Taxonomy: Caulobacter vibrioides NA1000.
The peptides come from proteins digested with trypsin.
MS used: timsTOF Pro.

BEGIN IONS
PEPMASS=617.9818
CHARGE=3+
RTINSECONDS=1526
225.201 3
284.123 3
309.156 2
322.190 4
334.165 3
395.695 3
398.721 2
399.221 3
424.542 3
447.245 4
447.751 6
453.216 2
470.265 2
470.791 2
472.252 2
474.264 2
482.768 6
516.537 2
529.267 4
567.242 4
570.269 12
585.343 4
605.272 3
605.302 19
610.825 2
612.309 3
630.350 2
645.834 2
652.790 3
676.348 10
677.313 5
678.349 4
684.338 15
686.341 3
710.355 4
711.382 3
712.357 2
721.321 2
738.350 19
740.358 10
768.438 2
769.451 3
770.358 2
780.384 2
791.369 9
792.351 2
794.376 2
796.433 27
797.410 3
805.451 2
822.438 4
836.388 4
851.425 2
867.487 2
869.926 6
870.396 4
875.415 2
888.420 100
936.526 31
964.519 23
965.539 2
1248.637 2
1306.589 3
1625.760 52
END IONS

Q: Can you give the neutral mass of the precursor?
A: 1850.924 Da, calculated as (m/z − 1.00728) × 3.

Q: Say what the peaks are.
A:
| m/z | ion |
|---|---|
| 322.19 | y2 |
| 605.30 | y5 |
| 676.35 | y6 |
| 791.37 | y7 |
| 888.42 | y8 |
| 712.36 | y13^2 |
| 1625.76 | y15 |
| 869.93 | y16^2 |
| 585.34 | b5 |
| 796.43 | b7 |
| 398.72 | b7^2 |
| 447.25 | b8^2 |
| 964.52 | b9 |
| 482.77 | b9^2 |
| 870.40 | y8-H2O |
| 768.44 | a7 |
| 936.53 | a9 |
| 612.31 | precursor-NH3^3 |
| 284.12 | internal APD |
| 309.16 | internal PNP |
| 472.25 | internal ISDR |
| 567.24 | internal PDAPAD |

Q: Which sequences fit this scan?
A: LISDRPNPAPDAPADFR (near certain, 99%)

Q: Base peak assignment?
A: The peak at m/z 888.420 is assigned to y8, which represents the last 8 residues (PDAPADFR), charge 1+.

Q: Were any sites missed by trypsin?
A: Missed sites: 0.